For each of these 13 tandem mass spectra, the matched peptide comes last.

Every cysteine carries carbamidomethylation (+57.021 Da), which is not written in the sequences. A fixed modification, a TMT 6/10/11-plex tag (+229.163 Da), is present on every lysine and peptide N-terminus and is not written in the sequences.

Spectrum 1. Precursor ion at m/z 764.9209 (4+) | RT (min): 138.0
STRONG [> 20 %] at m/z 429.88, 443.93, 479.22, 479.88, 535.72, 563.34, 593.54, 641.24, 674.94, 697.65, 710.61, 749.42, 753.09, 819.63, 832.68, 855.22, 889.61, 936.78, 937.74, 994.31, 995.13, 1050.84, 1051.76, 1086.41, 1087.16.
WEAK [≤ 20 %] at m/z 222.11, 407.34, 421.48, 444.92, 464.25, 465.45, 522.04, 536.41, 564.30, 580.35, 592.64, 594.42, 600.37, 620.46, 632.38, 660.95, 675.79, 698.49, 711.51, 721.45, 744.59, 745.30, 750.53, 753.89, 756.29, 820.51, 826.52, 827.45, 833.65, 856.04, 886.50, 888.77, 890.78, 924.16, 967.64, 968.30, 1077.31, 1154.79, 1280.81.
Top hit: SFVWHALDYADELPKPEQLAIR - confident, 99%
Protein match: E3 SUMO-protein ligase RanBP2 (RANBP2, P49792)
Residues whose order the peaks leave open: S1-F2, D11-E12, P16-E17, Q18-R22
Peak identities:
600.37	y5
826.52	y7
592.64	y8^2
1280.81	y9
641.24	y9^2
697.65	y10^2
819.63	y12^2
855.22	y13^2
936.78	y14^2
994.31	y15^2
1050.84	y16^2
1086.41	y17^2
1154.79	y18^2
464.25	b2
563.34	b3
749.42	b4
886.50	b5
443.93	b5^2
479.22	b6^2
535.72	b7^2
593.54	b8^2
674.94	b9^2
710.61	b10^2
832.68	b12^2
888.77	b13^2
744.59	b15^3
753.09	y11-18^2
1077.31	y17-18^2
721.45	a4
564.30	b3 M+1
750.53	b4 M+1
827.45	y7 M+1

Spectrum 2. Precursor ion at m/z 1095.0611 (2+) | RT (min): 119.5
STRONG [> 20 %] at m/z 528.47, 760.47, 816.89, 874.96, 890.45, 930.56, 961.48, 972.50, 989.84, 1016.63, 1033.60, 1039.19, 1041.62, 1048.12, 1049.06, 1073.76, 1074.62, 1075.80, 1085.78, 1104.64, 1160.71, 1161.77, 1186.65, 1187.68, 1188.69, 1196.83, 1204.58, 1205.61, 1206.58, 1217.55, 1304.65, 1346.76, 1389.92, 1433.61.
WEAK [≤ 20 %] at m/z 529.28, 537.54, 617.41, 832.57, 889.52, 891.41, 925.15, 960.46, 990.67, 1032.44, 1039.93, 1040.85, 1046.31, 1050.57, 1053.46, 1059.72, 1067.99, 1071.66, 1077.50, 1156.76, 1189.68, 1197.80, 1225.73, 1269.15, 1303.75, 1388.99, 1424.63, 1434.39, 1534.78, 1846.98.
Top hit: LVGSQEELASWGHEYVR - fairly confident, 90%
Protein match: 26S proteasome non-ATPase regulatory subunit 2 (PSMD2, Q13200)
Residues whose order the peaks leave open: V2-E6, S10-W11, G12-R17
Peak identities:
760.47	y6
1033.60	y8
1104.64	y9
1217.55	y10
1346.76	y11
1846.98	y16
972.50	b7
1085.78	b8
1156.76	b9
1016.63	y8-17
1225.73	b10-18

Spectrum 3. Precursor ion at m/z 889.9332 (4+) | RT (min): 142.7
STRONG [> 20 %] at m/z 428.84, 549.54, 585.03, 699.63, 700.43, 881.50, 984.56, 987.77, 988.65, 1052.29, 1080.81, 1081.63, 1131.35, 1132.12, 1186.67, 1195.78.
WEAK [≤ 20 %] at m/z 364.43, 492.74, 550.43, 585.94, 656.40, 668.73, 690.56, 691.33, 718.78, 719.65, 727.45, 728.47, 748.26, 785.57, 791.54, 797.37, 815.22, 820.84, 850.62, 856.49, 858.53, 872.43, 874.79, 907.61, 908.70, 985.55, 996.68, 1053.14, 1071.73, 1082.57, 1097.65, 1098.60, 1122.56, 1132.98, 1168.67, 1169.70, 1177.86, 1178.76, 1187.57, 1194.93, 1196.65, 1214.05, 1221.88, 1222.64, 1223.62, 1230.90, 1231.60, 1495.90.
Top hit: LLEAAEQLAQTGECDPEEIYQAAHQLEDR - confident, 99%
Protein match: Triple functional domain protein (TRIO, O75962)
Residues whose order the peaks leave open: L1-A4, D15-A23, H24-R29
Peak identities:
797.37	y6
907.61	y15^2
987.77	y16^2
1052.29	y17^2
1080.81	y18^2
1131.35	y19^2
1194.93	y20^2
1230.90	y21^2
820.84	y21^3
858.53	y22^3
656.40	b4
727.45	b5
856.49	b6
428.84	b6^2
984.56	b7
1097.65	b8
549.54	b8^2
1168.67	b9
699.63	b11^2
872.43	b14^2
1098.60	b18-18^2
585.03	b9^2 or b3
728.47	b5 M+1
985.55	b7 M+1

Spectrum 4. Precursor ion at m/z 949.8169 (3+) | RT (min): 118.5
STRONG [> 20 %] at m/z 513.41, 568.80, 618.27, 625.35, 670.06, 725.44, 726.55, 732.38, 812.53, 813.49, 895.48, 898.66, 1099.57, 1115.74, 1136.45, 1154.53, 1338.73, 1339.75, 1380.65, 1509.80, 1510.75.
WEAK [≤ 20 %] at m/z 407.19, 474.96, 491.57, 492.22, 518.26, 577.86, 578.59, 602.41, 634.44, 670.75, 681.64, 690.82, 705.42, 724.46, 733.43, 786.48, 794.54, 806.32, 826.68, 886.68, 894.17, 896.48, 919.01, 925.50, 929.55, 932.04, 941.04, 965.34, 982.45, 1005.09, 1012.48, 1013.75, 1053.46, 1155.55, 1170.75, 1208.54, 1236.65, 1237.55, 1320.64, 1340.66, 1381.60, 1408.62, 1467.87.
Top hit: SEGDNYSATLLEPAASSLSPDHK - confident, 99%
Protein match: PALM2-AKAP2 fusion protein (PALM2AKAP2, Q9Y2D5)
Residues whose order the peaks leave open: S1-D4, P13-A14, P20-D21
Peak identities:
513.41	y2
725.44	y4
812.53	y5
925.50	y6
1012.48	y7
1099.57	y8
1170.75	y9
1338.73	y11
670.06	y11^2
1467.87	y12
1115.74	y19^2
618.27	b4
732.38	b5
895.48	b6
982.45	b7
1053.46	b8
1154.53	b9
1380.65	b11
690.82	b11^2
1509.80	b12
1236.65	b22^2
1136.45	b9-18
726.55	y4 M+1
733.43	b5 M+1
813.49	y5 M+1
896.48	b6 M+1
1155.55	b9 M+1
1339.75	y11 M+1
1381.60	b11 M+1
1510.75	b12 M+1

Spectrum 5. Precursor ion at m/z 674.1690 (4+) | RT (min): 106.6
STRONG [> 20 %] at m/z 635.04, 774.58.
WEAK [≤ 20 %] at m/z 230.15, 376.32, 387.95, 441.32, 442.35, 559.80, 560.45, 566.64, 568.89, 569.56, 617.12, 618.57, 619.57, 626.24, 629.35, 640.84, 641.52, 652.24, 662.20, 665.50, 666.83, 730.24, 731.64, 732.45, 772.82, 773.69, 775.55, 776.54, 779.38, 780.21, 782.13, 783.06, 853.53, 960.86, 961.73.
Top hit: HLAGSASPSVVLITKPTTVK - fairly confident, 90%
Protein match: C2 domain-containing protein 2 (C2CD2, Q9Y426)
Residues whose order the peaks leave open: H1-V10, P16-K20
Peak identities:
774.58	y5
387.95	y5^2
566.64	y6^2
617.12	y7^2
730.24	y9^2
568.89	b10^2
618.57	b11^2
731.64	b13^2
782.13	b14^2
960.86	b15^2
640.84	b15^3
559.80	b10-18^2
635.04	b15-18^3
775.55	y5 M+1

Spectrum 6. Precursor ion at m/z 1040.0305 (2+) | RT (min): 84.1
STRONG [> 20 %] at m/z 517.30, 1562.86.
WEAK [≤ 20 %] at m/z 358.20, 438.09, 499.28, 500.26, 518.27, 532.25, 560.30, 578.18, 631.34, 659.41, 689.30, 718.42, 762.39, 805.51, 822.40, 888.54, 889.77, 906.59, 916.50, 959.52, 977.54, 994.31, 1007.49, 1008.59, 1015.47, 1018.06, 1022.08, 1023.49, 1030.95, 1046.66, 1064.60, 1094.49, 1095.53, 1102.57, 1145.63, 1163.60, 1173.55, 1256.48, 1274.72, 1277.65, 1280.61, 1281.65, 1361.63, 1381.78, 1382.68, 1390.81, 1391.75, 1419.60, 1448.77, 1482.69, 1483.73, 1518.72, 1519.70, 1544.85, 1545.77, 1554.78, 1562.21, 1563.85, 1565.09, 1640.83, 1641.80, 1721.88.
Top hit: QSSVSSTASVNLGDPGSTR - confident, 99%
Protein match: Erbin (ERBIN, Q96RT1)
Residues whose order the peaks leave open: G13-D14, P15-R19
Peak identities:
517.30	y5
689.30	y7
916.50	y9
1015.47	y10
1102.57	y11
1173.55	y12
1361.63	y14
1448.77	y15
358.20	b1
532.25	b3
631.34	b4
718.42	b5
805.51	b6
906.59	b7
977.54	b8
1064.60	b9
1163.60	b10
1277.65	b11
1390.81	b12
1562.86	b14
500.26	y5-17
888.54	b7-18
959.52	b8-18
1046.66	b9-18
1145.63	b10-18
1544.85	b14-18
1545.77	b14-17
1641.80	b15-18
518.27	y5 M+1
1391.75	b12 M+1
1563.85	b14 M+1

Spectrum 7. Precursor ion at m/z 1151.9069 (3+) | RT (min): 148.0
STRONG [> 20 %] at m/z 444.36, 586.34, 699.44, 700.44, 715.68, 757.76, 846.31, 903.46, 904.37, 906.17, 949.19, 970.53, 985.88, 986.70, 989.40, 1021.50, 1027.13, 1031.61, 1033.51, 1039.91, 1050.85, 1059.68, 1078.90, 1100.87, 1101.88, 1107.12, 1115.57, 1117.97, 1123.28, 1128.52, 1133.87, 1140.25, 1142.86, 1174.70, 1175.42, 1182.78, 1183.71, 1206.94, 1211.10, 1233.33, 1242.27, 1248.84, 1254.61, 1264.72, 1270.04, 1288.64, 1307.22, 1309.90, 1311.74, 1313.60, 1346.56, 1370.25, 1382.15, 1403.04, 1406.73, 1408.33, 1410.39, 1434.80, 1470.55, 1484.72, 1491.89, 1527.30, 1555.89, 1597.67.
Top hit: TLAALPDQDSFYDVTDALEQQGMEALVQR - fairly confident, 90%
Protein match: FH1/FH2 domain-containing protein 1 (FHOD1, Q9Y613)
Residues whose order the peaks leave open: T1-L2, A3-L5, P6-S10, Y12-A17, E19-Q20, E24-R29
Peak identities:
846.31	y7
903.46	y8
1031.61	y9
1288.64	y11
1033.51	y18^2
1107.12	y19^2
444.36	b2
699.44	b5
1027.13	b17^2
1370.25	b23^2
586.34	y5 or b4
1434.80	y25^2 or b24^2
1470.55	y26^2 or b25^2

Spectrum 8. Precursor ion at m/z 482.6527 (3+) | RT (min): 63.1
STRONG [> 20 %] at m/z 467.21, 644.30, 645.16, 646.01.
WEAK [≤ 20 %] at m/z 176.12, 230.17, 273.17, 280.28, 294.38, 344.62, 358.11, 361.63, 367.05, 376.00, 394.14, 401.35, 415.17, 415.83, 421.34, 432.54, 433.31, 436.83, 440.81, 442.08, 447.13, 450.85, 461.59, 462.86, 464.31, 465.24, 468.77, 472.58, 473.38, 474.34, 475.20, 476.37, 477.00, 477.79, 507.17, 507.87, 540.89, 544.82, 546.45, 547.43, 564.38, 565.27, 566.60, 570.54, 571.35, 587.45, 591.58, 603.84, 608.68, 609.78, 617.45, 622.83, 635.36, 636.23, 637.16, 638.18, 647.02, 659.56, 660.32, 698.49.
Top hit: KQNALGK - fairly confident, 90%
Protein match: Rho GTPase-activating protein 29 (ARHGAP29, Q52LW3)
Residues whose order the peaks leave open: Q2-N3, G6-K7
Peak identities:
433.31	y2
546.45	y3
617.45	y4
587.45	b1
450.85	b4^2
477.00	prec-18^3
547.43	y3 M+1

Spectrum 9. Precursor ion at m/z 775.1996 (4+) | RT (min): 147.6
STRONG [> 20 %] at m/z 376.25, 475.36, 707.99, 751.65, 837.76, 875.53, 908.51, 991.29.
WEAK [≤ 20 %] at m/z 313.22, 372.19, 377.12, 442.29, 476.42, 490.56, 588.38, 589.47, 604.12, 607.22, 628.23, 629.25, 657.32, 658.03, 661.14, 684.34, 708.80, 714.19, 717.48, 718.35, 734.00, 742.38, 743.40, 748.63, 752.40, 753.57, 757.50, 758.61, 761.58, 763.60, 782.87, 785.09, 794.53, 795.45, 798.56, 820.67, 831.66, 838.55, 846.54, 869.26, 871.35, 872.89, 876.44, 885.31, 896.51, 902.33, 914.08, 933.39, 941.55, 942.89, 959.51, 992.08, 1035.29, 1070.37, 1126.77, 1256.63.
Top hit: LLVRPTSSETPSAAELVSAIEELVK - confident, 99%
Protein match: Triple functional domain protein (TRIO, O75962)
Residues whose order the peaks leave open: L1-A13, L16-V17, S18-A19
Peak identities:
376.25	y1
475.36	y2
588.38	y3
717.48	y4
846.54	y5
959.51	y6
785.09	b13^2
820.67	b14^2
885.31	b15^2
991.29	b17^2
1126.77	b20^2
377.12	y1 M+1
476.42	y2 M+1
589.47	y3 M+1
718.35	y4 M+1

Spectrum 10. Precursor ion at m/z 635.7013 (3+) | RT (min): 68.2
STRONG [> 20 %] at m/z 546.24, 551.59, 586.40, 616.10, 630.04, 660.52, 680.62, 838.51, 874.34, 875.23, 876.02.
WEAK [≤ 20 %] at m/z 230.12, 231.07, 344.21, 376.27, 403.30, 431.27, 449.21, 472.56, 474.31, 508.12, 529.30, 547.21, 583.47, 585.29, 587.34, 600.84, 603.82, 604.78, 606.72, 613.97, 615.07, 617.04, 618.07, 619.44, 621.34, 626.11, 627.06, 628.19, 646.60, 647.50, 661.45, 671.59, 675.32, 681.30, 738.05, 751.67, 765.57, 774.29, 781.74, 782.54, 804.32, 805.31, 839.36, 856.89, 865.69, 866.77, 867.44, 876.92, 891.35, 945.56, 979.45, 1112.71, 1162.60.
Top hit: NSDEESAKPLK - confident, 99%
Protein match: Dedicator of cytokinesis protein 10 (DOCK10, Q96BY6)
Residues whose order the peaks leave open: A7-K8, P9-L10
Peak identities:
376.27	y1
586.40	y3
508.12	y5^2
551.59	y6^2
616.10	y7^2
680.62	y8^2
738.05	y9^2
781.74	y10^2
344.21	b1
431.27	b2
546.24	b3
675.32	b4
804.32	b5
891.35	b6
660.52	b8^2
765.57	b10^2
671.59	y8-18^2
529.30	b3-17
472.56	y4^2 or b7-18^2
630.04	prec-18^3
547.21	b3 M+1
587.34	y3 M+1
805.31	b5 M+1

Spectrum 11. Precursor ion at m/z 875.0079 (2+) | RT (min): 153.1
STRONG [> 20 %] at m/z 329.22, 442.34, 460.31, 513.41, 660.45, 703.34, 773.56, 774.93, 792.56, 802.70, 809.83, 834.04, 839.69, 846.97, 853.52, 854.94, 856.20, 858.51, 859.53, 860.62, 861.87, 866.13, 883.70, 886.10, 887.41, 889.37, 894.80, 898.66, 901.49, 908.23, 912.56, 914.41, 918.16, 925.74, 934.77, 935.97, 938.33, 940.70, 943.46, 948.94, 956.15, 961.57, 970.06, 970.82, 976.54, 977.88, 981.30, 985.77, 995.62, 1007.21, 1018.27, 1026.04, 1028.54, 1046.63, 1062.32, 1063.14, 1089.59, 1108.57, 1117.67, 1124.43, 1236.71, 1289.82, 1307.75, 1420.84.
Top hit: VLAFLSSVAGDALTR - confident, 99%
Protein match: Stalled ribosome sensor GCN1 (GCN1, Q92616)
Residues whose order the peaks leave open: S7-V8, G10-D11, A12-R15
Peak identities:
460.31	y4
703.34	y7
889.37	y9
976.54	y10
1089.59	y11
1236.71	y12
1307.75	y13
1420.84	y14
329.22	b1
442.34	b2
513.41	b3
660.45	b4
773.56	b5
860.62	b6
1046.63	b8
1117.67	b9
1289.82	b11
866.13	prec-18^2

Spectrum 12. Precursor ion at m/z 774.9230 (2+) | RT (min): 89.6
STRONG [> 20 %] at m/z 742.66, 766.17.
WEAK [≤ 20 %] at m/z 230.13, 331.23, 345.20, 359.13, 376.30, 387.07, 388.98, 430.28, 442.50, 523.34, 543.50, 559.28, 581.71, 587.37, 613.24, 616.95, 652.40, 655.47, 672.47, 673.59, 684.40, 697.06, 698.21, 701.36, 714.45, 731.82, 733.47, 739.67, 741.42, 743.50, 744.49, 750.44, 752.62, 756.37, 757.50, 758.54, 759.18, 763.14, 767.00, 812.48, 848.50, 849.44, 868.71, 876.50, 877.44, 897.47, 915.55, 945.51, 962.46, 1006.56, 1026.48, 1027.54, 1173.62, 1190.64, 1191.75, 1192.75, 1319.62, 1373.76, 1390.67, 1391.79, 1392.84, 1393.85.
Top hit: ENNNPVEFK - confident, 99%
Protein match: Little elongation complex subunit 1 (ICE1, Q9Y2F5)
Residues whose order the peaks leave open: P5-V6
Peak identities:
376.30	y1
523.34	y2
652.40	y3
848.50	y5
962.46	y6
1190.64	y8
587.37	b3
701.36	b4
897.47	b6
1026.48	b7
733.47	y4-18
331.23	a1
559.28	a3
766.17	prec-18^2
849.44	y5 M+1
1027.54	b7 M+1
1191.75	y8 M+1

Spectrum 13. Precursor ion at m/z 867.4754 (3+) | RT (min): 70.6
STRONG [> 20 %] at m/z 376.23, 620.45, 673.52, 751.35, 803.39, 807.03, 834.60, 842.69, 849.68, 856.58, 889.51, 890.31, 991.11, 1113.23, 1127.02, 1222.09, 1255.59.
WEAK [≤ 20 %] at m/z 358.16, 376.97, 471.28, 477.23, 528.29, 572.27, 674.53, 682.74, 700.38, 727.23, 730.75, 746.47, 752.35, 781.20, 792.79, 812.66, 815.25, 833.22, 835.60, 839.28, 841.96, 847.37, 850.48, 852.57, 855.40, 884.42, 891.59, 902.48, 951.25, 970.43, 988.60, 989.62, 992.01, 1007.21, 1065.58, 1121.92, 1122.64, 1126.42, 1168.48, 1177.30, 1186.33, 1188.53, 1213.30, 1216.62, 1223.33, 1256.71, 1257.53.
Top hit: QLTQTTHTDKVPGDEDK - confident, 99%
Protein match: Proliferation marker protein Ki-67 (MKI67, P46013)
Residues whose order the peaks leave open: H7-T8, P12-D14, E15-D16
Peak identities:
376.23	y1
620.45	y3
889.51	y6
988.60	y7
673.52	y8^2
730.75	y9^2
951.25	y13^2
1065.58	y15^2
358.16	b1
471.28	b2
572.27	b3
700.38	b4
902.48	b6
1255.59	b9
807.03	b10^2
856.58	b11^2
991.11	b14^2
1113.23	b16^2
970.43	y7-18
891.59	y12-18^2
884.42	b6-18
989.62	y7 M+1
1256.71	b9 M+1

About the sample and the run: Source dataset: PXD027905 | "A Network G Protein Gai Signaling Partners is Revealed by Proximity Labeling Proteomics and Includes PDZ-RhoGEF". The sample comes from Homo sapiens. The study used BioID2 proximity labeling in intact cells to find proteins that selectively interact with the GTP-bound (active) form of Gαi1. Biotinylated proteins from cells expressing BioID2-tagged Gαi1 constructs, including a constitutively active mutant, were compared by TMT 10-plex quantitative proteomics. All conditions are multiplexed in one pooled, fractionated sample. Peptides were produced with trypsin as the protease. The instrument in this experiment was Orbitrap Fusion; ions were fragmented by CID. Fragment masses are of low resolution, good to about 0.5 m/z.